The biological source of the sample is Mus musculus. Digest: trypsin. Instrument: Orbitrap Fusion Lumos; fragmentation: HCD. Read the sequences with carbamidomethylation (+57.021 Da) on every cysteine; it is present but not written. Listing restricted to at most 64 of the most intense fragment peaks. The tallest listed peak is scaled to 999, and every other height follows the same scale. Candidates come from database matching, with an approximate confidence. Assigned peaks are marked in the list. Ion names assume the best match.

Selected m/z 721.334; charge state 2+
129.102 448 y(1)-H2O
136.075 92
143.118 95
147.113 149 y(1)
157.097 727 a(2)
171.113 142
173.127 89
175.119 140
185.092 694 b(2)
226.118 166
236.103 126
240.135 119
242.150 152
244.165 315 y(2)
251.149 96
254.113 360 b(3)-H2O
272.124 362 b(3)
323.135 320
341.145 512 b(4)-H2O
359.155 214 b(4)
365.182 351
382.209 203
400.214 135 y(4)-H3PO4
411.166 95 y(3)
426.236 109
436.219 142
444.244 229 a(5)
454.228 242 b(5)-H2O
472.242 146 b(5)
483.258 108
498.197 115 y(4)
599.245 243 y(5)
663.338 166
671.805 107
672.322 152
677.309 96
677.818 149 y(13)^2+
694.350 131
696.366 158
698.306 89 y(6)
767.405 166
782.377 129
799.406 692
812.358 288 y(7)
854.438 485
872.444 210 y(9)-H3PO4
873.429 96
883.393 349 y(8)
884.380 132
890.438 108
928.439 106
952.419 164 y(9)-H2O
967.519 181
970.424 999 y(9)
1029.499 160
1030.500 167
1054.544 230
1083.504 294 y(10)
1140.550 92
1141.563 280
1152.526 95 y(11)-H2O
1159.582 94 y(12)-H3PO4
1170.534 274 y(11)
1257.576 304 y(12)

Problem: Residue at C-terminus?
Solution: That is lysine (K).

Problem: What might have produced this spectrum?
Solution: {"SPSSLSANVTSS(+79.97)PK": "high"}